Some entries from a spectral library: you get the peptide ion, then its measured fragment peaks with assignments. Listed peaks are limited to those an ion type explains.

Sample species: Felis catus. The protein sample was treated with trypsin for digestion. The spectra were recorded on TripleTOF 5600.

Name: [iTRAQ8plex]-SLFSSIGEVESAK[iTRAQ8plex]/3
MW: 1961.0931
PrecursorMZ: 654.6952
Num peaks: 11
392.240 23 b1
451.314 100 y1
505.318 32 b2
522.358 22 y2
609.378 32 y3
652.395 18 b3
721.407 14 b4-18
738.434 32 y4
808.457 24 b5-18
826.475 17 b5
1125.597 18 b8
Estimated confidence: very likely, 90%